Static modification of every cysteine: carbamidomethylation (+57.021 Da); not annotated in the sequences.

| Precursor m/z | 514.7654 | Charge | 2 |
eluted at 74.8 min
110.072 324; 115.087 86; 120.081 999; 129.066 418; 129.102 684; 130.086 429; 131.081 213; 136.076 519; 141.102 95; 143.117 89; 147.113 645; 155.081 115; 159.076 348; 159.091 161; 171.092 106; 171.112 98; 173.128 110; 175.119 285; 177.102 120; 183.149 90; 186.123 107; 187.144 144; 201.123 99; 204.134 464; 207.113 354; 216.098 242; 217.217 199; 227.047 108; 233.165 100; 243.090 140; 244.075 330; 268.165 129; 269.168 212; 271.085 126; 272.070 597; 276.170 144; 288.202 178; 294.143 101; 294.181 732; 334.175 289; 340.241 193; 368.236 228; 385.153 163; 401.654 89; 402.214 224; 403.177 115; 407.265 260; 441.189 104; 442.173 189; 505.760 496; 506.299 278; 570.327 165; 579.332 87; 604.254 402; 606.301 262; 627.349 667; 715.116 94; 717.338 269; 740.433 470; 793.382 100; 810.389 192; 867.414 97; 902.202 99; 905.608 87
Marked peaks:
* 120.081 = imm(F)
* 129.102 = y1-H2O
* 130.086 = y1-NH3
* 136.076 = imm(Y)
* 143.117 = internal LG-CO
* 147.113 = y1
* 171.112 = internal LG
* 271.085 = b2-H2O
* 272.070 = b2-NH3
* 276.170 = y2-H2O
* 294.181 = y2
* 334.175 = internal LGY
* 385.153 = b3-NH3
* 407.265 = y3
* 441.189 = b4-H2O
* 442.173 = b4-NH3
* 505.760 = prec-H2O²⁺
* 570.327 = y4
* 604.254 = b5-H2O
* 627.349 = y5
* 717.338 = b6-H2O
* 740.433 = y6
Suggested sequence: QCLGYLFK
Estimated probability: 0.99
Mods: only the fixed ones | Molecular formula: C48H73N11O12S | Precursor error: +0.2 ppm | Share of listed intensity explained: 53% | Bond coverage: 6 of 7 | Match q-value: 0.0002 | Protein: Rna-binding domain-containing protein (A0A0F7SUY5)

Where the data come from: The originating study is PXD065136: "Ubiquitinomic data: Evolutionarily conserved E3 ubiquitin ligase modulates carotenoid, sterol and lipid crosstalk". Taxon: Phaffia rhodozyma. Experimental condition: strain: CBS 6938; genotype: wild type; material: cells; time: 12 h culture; extract: K-ε-GG ubiquitin remnant peptide enrichment. The protein sample was treated with trypsin for digestion. The instrument in this experiment was Q Exactive HF-X; ions were fragmented by HCD.